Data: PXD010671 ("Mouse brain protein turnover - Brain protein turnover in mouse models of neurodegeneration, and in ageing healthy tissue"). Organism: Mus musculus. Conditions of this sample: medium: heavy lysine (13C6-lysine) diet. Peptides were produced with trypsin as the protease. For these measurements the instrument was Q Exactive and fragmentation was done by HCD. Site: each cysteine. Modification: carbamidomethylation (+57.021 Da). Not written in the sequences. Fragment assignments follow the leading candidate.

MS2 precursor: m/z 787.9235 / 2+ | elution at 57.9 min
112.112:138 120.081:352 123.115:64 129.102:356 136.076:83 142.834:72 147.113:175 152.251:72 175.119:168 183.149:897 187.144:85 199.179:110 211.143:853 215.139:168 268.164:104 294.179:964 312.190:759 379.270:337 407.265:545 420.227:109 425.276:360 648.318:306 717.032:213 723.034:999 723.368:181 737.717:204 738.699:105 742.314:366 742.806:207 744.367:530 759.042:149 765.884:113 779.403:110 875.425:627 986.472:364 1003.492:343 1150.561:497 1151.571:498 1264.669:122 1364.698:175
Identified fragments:
m/z 120.081: immonium F
m/z 129.102: y1-H2O
m/z 147.113: y1
m/z 183.149: a2
m/z 187.144: internal LT-CO
m/z 211.143: b2
m/z 215.139: internal LT
m/z 294.179: b3-H2O
m/z 312.190: b3
m/z 407.265: b4-H2O
m/z 420.227: y3
m/z 425.276: b4
m/z 648.318: y5
m/z 744.367: y6-NH3
m/z 779.403: prec-NH3 2+
m/z 875.425: y7
m/z 986.472: y8-NH3
m/z 1003.492: y8
m/z 1150.561: y9
m/z 1151.571: y9 M+1
m/z 1364.698: y11
Ranking:
  (+26)-ALTLFQNINNCLK (0.90)
Precursor mass error: +2.4 ppm
Matched intensity: 70%
Bond coverage: 8 of 12
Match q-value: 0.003
Source protein: Armadillo repeat-containing protein 10 (Armc10, Q9D0L7)
Protein positions: 243-255
Protein's organism: Mus musculus
Measured neutral mass: 1573.832 Da